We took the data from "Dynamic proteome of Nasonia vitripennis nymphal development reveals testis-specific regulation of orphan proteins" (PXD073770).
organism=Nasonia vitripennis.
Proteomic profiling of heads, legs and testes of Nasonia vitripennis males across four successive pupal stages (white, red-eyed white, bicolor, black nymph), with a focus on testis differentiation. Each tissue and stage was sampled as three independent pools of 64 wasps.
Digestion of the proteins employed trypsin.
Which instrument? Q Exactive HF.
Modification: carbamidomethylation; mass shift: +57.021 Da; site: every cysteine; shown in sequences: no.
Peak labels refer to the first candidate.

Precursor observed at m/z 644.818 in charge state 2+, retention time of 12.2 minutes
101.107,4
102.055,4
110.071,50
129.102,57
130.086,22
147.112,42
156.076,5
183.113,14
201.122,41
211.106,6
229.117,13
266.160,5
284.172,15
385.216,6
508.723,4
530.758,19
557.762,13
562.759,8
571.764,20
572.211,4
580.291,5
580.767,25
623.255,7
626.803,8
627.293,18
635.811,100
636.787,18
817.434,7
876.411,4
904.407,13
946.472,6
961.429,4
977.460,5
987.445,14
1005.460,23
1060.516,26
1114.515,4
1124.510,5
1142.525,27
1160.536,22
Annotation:
y1 +K	147.112
y2 +H	284.172
y3 +T	385.216
y6 +FRE	817.434
y7 +E	946.472
y8 +N	1060.516
y8²⁺	530.758
y9²⁺ +V	580.291
b2 +EV	229.117
b7	904.407
b8 +T	1005.460
b9 +H	1142.525
b9²⁺	571.764
y1-H2O	129.102
y1-NH3	130.086
y2-H2O	266.160
b2-H2O	211.106
b8-H2O	987.445
b9-H2O	1124.510
b9-H2O²⁺	562.759
a1	102.055
a2	201.122
a8	977.460
parent-H2O²⁺	635.811
imm(K)	101.107
imm(H)	110.071
Possible peptides:
1. EVNEFRETHK 99%
Calculated monoisotopic mass: 1287.6208 Da | Share of listed intensity explained: 78% | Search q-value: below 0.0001 | Protein: RNA helicase (100119520, A0A7M7QJ42) | Protein's organism: Nasonia vitripennis | Observed mass: 1287.621 Da | Order not fixed by the main ion series: F5-E7